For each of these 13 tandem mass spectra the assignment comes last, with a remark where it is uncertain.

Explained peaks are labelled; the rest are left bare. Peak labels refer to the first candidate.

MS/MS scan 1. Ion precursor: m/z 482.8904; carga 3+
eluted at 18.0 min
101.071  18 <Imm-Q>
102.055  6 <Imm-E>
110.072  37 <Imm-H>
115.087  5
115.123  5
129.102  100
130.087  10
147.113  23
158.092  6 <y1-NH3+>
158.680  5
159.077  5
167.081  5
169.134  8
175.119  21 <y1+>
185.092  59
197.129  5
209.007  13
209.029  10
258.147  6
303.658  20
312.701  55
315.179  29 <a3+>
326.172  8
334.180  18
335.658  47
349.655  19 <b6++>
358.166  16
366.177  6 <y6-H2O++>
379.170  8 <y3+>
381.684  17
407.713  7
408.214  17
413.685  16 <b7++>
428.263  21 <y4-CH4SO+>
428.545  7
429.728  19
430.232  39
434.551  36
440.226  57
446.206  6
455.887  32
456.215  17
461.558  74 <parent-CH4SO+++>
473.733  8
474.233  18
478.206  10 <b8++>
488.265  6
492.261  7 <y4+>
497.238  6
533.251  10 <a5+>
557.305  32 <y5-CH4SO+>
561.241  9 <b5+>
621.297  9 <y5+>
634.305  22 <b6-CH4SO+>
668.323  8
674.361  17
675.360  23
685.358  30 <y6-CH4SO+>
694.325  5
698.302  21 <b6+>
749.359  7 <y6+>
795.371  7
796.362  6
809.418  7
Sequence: GREM(+15.99)AHQEIGM(+15.99)R [more likely than not]

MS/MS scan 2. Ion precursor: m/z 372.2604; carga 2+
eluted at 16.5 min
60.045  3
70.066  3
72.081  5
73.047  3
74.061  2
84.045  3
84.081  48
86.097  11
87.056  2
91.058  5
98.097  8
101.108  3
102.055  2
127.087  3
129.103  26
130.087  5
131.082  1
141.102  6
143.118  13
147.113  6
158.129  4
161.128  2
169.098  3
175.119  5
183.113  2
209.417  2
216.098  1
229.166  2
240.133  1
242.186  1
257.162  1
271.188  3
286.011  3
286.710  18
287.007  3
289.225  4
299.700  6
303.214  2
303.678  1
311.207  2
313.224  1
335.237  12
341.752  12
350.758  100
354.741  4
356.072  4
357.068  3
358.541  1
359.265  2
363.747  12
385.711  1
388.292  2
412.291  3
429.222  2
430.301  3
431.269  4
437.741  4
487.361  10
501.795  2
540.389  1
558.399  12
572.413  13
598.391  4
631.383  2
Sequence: none found

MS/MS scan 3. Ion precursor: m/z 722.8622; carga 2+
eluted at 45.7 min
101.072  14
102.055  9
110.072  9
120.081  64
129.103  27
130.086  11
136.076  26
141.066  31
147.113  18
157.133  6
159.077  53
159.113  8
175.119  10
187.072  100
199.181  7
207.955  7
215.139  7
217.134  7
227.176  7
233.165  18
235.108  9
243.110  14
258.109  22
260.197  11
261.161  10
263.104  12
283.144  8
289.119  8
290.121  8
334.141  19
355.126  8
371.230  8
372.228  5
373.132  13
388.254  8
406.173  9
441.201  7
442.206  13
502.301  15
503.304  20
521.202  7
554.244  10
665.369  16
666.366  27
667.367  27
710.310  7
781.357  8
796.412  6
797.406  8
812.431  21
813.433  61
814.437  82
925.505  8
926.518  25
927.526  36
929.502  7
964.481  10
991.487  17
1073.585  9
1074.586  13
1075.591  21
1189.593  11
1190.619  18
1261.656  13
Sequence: no confident match

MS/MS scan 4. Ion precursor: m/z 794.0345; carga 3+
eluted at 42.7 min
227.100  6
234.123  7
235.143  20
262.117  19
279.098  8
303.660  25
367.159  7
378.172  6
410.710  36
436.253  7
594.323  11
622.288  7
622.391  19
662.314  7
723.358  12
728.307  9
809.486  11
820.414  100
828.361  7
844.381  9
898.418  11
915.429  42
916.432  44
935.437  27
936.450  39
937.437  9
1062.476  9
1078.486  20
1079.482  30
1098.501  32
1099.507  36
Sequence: not identified

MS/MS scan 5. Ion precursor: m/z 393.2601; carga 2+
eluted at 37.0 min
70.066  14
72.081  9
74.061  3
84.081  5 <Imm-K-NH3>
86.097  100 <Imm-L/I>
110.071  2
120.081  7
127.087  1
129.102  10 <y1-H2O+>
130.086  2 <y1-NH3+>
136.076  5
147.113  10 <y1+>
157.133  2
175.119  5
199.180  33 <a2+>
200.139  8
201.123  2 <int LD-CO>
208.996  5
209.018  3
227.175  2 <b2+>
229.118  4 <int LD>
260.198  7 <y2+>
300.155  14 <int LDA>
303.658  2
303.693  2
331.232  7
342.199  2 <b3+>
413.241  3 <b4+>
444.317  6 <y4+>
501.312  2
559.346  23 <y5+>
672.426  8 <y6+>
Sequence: LLDALLK [about even] / LIDAILK [about even]
Leucine and isoleucine cannot be told apart here.

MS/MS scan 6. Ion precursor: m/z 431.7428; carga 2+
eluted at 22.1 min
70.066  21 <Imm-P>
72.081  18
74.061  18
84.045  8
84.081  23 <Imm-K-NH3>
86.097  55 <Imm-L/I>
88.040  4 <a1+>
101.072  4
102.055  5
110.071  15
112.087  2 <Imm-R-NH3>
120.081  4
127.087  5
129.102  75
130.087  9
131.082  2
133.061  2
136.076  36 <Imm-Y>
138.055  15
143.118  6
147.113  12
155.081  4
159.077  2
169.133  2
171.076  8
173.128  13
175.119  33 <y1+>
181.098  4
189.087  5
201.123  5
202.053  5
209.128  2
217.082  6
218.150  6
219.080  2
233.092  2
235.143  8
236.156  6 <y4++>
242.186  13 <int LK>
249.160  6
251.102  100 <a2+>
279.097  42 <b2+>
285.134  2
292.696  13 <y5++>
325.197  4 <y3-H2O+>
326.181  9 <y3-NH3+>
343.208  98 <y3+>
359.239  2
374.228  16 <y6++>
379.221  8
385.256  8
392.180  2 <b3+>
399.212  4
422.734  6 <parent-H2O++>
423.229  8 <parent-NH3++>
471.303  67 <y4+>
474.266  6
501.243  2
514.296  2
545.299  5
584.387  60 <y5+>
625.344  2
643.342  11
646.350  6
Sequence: DYLKPAR [more likely than not]

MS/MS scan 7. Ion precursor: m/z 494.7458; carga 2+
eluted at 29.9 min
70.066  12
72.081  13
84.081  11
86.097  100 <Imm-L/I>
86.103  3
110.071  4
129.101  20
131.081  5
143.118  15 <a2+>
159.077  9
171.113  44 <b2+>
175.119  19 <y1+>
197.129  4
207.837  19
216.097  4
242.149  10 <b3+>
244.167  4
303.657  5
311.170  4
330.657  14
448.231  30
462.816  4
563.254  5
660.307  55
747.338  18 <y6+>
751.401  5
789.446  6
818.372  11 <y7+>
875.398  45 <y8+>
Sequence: LGADERDGR [about even]

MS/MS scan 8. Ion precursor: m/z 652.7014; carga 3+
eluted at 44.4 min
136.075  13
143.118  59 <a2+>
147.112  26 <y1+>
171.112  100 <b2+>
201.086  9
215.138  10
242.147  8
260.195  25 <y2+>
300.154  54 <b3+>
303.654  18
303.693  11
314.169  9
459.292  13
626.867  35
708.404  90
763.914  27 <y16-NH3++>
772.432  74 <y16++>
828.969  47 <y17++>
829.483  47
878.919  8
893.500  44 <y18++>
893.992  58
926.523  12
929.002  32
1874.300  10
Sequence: GIELEGGRVGGVVTESGVIK [highly likely]
Mass error: +7.0 ppm

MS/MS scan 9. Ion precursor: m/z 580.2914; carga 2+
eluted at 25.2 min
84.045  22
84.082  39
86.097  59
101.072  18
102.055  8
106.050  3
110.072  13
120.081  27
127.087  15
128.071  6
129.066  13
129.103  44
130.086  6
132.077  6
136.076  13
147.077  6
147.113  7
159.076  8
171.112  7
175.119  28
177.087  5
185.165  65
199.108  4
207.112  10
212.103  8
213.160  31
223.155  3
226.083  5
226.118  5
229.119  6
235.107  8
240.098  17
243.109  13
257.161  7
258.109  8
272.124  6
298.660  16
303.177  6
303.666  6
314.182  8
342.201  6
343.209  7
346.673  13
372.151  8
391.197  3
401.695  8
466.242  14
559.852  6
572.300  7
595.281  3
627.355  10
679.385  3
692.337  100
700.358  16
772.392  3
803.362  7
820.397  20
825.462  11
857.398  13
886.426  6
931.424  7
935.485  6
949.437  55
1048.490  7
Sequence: unidentified

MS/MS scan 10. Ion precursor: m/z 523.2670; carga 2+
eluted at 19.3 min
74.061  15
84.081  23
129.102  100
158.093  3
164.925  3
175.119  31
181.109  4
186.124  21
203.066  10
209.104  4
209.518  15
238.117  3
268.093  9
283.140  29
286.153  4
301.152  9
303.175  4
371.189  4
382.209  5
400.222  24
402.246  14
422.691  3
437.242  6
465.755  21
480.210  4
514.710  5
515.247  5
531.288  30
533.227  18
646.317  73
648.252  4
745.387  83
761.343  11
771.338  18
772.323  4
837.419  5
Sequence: unassigned

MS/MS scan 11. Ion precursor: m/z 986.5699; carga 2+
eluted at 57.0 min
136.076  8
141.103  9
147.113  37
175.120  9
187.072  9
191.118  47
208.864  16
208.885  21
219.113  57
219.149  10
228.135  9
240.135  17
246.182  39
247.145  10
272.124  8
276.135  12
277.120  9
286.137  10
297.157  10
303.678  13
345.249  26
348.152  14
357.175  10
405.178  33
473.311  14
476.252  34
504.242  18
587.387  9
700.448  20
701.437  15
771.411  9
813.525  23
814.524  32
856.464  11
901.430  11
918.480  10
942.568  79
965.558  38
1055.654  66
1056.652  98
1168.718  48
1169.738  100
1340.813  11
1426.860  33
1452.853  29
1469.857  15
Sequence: unidentified

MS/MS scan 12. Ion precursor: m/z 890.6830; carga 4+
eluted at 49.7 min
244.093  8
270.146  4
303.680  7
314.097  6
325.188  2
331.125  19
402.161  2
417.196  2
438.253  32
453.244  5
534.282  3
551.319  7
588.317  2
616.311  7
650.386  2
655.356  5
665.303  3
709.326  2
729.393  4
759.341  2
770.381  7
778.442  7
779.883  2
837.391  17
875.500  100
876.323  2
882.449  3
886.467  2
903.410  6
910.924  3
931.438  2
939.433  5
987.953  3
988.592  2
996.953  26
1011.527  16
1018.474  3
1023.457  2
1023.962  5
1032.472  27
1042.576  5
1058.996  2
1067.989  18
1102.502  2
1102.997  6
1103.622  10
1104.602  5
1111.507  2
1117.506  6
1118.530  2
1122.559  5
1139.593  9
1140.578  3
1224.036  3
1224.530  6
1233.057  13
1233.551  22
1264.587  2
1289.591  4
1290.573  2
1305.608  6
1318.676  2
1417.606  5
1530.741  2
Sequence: no reliable match

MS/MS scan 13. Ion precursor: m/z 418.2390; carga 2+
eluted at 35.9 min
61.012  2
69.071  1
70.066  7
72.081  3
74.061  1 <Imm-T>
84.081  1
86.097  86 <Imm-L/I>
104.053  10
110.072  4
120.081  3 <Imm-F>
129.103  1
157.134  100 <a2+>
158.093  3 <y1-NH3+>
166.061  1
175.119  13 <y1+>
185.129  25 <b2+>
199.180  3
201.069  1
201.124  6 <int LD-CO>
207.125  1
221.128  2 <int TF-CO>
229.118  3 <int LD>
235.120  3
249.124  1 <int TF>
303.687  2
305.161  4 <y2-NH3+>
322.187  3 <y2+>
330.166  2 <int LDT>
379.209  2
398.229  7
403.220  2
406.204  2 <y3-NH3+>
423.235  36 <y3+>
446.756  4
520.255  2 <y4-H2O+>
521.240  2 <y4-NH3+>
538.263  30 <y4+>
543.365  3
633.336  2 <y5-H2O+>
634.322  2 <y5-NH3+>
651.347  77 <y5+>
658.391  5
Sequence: AILDTFR [highly likely]
Mass error: +4.2 ppm

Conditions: Sampled organism(s): Burkholderia sp. H5.7(2011). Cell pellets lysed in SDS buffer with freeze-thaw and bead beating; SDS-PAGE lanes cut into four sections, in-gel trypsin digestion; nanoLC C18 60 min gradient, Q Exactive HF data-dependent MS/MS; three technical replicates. Sample details: strain: SRS-46; genome: SAMN08567954; material: cells; treatment: uranyl nitrate; dose: 1000 µM uranium; time: 1 day; medium: 4 M medium with 0.04% yeast extract. The protease here was trypsin.